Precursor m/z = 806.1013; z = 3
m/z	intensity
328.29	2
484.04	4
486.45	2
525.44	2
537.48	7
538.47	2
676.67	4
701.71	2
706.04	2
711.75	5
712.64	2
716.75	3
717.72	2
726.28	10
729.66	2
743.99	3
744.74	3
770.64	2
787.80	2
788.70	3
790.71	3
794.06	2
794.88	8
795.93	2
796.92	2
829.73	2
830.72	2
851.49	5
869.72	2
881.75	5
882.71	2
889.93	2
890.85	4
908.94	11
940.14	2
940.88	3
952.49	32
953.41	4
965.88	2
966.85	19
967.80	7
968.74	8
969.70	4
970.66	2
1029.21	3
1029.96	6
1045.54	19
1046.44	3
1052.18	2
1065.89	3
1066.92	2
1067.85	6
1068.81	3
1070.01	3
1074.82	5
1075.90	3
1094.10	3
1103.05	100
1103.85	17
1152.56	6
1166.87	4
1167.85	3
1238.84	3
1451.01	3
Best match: IVDWSDITNAHVVPGPGIIDGLK, 99%
Modifications: none
Molecular formula: C110H174N28O33
Bonds covered: 6 of 22
Protein: Uridine 5'-monophosphate synthase (SELMODRAFT_448325, D8T6I1)
Protein positions: 331-353
Organism: Selaginella moellendorffii
Measured neutral mass: 2415.282 Da
Residues whose order the peaks leave open: I1-V2, D6-T8, N9-V13, P14-K23
Fragment annotation: y21++ = 1103.05, y19++ = 952.49, y20++ = 1045.54, y10 = 966.85, y18++ = 908.94, b13++ = 726.28, y10 M+1 = 967.80, y15++ = 743.99

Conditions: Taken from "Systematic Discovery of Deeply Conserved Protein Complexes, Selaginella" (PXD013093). Organism(s): Selaginella moellendorffii. Recorded for this sample: run type: fraction series; material: green tissue; extract: native protein extract, size exclusion chromatography; fraction: SEC fraction 23. Digestion was done with trypsin. The measurements were made on Orbitrap Fusion Lumos. Fragment masses are of low resolution, good to about 0.5 m/z.